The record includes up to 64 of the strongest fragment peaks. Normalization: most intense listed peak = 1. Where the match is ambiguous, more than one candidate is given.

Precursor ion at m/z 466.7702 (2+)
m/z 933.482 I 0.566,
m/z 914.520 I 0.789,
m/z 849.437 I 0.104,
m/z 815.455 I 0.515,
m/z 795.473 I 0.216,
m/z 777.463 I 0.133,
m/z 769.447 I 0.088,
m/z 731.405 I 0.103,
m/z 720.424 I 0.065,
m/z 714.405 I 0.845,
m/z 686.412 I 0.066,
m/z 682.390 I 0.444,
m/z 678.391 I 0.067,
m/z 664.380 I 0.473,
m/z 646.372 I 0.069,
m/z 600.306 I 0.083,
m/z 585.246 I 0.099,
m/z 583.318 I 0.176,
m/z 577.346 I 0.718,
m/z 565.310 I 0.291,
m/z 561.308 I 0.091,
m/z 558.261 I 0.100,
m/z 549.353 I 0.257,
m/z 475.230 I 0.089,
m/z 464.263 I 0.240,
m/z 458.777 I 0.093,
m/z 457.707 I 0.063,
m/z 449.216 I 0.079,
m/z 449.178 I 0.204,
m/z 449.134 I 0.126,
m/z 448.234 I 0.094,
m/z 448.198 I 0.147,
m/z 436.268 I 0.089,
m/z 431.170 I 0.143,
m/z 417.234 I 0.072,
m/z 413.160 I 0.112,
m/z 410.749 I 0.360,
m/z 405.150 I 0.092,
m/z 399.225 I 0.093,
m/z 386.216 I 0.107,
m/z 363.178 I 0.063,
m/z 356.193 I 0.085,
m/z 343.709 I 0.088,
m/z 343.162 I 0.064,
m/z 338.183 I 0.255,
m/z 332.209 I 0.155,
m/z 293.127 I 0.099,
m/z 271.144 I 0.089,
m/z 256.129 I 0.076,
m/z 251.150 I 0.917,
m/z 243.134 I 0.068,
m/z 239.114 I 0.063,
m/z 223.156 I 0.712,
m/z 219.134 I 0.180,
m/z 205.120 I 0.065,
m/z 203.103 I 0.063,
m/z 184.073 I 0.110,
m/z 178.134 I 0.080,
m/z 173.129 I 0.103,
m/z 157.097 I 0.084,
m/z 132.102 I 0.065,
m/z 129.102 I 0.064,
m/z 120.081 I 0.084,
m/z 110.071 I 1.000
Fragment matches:
m/z 219.13: y2
m/z 356.19: y3
m/z 583.32: y6
m/z 682.39: y7
m/z 795.47: y8
m/z 251.15: b2
m/z 464.26: b5
m/z 577.35: b6
m/z 714.41: b7
m/z 815.46: b8
m/z 338.18: y3-H2O
m/z 565.31: y6-H2O
m/z 664.38: y7-H2O
m/z 777.46: y8-H2O
m/z 332.21: b3-H2O
m/z 399.23: b8-H2O++
m/z 223.16: a2
m/z 436.27: a5
m/z 549.35: a6
m/z 686.41: a7
m/z 129.10: VG-CO internal
m/z 157.10: VG internal
m/z 239.11: HT internal
m/z 110.07: immonium H
Top hit: HLVGGLHTV (prob. 99%)
Modifications: none
Formula: C42H69N13O11
Explained intensity: 61%
Bonds covered: 7 of 8
Neutral mass: 931.526 Da

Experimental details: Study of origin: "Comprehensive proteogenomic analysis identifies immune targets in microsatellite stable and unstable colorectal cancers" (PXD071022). Taxonomy: Homo sapiens. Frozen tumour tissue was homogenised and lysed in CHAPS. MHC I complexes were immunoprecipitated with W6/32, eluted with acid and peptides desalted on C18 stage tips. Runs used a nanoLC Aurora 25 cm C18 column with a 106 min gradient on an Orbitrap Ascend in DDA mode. The peptides went into the measurement without being digested by a protease. Instrument | Orbitrap Ascend.